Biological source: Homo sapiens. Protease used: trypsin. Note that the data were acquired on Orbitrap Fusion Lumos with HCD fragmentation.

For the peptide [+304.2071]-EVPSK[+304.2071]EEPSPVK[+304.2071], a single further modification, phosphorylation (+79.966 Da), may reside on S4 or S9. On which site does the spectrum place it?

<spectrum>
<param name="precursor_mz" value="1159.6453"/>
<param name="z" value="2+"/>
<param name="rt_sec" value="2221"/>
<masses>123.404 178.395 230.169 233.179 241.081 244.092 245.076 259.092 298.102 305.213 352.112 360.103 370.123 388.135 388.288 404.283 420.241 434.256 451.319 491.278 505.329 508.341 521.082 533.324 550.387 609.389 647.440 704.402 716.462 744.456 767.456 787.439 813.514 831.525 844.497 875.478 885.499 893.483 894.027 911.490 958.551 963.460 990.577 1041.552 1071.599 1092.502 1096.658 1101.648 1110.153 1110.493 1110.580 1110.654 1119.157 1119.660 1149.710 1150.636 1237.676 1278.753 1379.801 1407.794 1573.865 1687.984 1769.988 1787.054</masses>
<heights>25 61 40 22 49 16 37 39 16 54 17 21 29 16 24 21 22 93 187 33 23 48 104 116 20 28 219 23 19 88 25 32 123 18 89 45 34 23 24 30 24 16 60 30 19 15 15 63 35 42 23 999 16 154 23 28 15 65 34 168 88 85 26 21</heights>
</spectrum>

Position of the modification: S9. Written out: [+304.2071]-EVPSK[+304.2071]EEPS[+79.9663]PVK[+304.2071]. The evidence from y5 at 911.490, b6 at 1278.753 and b7 at 1407.794 fits S9 and not S4.

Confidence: 0.99
Peak labels: 241.081: int(EE-H2O), 259.092: int(EE), 305.213: intact tag, 434.256: b1, 451.319: y1, 505.329: a2, 533.324: b2, 550.387: y2, 647.440: y3, 704.402: b7++, 716.462: y4-H3PO4, 787.439: b9-H3PO4++, 813.514: y5-H3PO4, 844.497: y10-H3PO4++, 875.478: int(PSK[+304.2071]EE), 885.499: b11-H3PO4++, 893.483: y10++, 894.027: y11-H3PO4++, 911.490: y5, 1071.599: y7-H3PO4, 1110.654: precursor-H3PO4++, 1149.710: b5, 1150.636: precursor-H2O++, 1278.753: b6, 1379.801: a7, 1407.794: b7, 1573.865: b9-H3PO4, 1687.984: y10-H3PO4, 1769.988: b11-H3PO4, 1787.054: y11-H3PO4